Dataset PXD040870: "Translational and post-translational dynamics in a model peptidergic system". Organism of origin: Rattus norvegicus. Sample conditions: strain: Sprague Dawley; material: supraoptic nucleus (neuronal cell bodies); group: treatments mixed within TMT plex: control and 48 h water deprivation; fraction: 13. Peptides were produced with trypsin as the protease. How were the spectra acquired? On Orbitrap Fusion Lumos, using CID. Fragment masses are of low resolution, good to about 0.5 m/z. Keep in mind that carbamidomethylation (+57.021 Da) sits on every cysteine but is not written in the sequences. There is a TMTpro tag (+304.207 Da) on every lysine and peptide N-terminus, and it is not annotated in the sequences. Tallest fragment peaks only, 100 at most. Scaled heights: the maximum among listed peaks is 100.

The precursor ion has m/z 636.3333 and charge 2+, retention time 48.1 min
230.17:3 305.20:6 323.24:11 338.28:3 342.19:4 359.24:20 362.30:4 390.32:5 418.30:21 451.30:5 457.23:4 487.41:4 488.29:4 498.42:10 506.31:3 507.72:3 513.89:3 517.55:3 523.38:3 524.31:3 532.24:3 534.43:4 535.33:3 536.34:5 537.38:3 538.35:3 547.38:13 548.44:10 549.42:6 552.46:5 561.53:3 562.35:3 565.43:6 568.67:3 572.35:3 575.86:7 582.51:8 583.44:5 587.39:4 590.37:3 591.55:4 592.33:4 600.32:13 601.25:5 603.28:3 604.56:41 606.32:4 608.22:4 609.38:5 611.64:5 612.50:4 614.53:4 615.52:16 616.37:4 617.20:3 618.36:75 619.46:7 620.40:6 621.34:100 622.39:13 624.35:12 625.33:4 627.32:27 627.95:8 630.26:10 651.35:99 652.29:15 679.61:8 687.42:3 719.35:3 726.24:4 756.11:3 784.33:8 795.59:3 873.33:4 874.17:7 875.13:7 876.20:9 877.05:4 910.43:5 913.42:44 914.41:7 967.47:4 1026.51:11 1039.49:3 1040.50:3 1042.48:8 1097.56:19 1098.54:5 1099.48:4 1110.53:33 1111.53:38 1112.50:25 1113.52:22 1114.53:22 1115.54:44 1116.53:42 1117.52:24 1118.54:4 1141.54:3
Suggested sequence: GGSDYELAR
Probability: 99%
Not ruled out: n/a
Chemical formula: C48[13C]7H87N13[15N]2O19 | Monoisotopic mass: 1270.6478 Da | Explained intensity: 36% | Cleavages seen: 7 of 8 | Species: Rattus norvegicus
Fragment ions: 359.24 (y3), 651.35 (y5), 910.43 (y8), 362.30 (b1), 506.31 (b3), 621.34 (b4), 784.33 (b5), 913.42 (b6), 1026.51 (b7), 1097.56 (b8), 342.19 (y3-NH3), 418.30 (y7-H2O²⁺), 603.28 (b4-H2O), 627.32 (precursor-H2O²⁺), 622.39 (b4 isotope), 652.29 (y5 isotope), 914.41 (b6 isotope), 1098.54 (b8 isotope)